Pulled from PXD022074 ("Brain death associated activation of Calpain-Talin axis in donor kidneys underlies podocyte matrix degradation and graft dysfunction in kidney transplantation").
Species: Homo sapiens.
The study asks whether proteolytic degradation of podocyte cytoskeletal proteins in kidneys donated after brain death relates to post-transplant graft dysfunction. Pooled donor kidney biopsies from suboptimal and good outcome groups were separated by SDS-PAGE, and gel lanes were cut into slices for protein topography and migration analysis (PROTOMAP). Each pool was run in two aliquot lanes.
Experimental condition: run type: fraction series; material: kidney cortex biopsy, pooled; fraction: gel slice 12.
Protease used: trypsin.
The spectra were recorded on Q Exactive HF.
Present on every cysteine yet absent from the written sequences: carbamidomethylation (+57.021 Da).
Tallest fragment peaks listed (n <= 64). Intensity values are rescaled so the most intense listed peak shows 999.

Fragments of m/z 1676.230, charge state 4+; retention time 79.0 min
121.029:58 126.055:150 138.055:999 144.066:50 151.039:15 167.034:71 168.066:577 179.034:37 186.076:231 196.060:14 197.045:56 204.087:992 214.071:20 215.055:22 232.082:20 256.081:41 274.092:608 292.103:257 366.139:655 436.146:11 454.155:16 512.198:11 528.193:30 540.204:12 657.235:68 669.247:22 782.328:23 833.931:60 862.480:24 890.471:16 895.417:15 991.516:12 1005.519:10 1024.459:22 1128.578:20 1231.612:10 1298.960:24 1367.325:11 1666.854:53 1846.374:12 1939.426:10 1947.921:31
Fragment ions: -
Suggested sequence: none found